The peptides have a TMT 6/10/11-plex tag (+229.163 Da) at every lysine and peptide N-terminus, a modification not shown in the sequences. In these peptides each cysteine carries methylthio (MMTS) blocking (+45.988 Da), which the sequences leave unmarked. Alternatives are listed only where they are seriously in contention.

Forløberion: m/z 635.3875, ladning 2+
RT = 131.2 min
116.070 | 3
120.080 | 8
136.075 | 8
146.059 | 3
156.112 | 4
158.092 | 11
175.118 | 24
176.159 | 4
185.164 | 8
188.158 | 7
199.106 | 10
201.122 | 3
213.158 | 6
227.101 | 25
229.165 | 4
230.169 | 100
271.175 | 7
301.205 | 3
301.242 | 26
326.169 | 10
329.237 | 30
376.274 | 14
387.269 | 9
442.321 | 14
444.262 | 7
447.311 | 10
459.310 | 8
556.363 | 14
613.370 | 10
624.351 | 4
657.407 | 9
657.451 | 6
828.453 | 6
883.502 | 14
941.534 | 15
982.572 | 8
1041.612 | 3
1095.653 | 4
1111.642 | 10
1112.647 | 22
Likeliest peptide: VINTPEVLR (confidence 0.99)
PTMs: only the fixed ones
Elemental formula: C54[13C]4H101N14[15N]O16
Monoisotopic mass: 1268.7655 Da
Mass error: -4.0 ppm
Intensity explained: 72%
Cleavages seen: 7 of 8
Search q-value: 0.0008
Neutral mass: 1268.760 Da
Residues the ladder does not order: P5-E6
What each peak is:
* 158.092 = y1-NH3
* 175.118 = y1
* 185.164 = int(VL-CO)
* 199.106 = int(TP)
* 213.158 = int(VL)
* 227.101 = int(PE)
* 230.169 = tag ion
* 271.175 = y2-NH3
* 301.242 = a1
* 326.169 = int(PEV)
* 329.237 = b1
* 387.269 = y3
* 442.321 = b2
* 556.363 = b3
* 657.407 = b4
* 828.453 = y7
* 883.502 = b6
* 941.534 = y8
* 982.572 = b7
* 1095.653 = b8

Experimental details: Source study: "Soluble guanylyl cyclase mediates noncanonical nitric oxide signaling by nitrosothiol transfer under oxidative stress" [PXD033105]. The study covers Mus musculus and Rattus norvegicus. Proteins digested with trypsin, TMT 10-plex labelled, pooled, high-pH RP fractionated; biotinylated (formerly S-nitrosated) peptides enriched by avidin affinity; nano-LC C18 on Orbitrap, data-dependent CID MS/MS. The enzyme used for digestion was trypsin. Instrument = Q Exactive HF.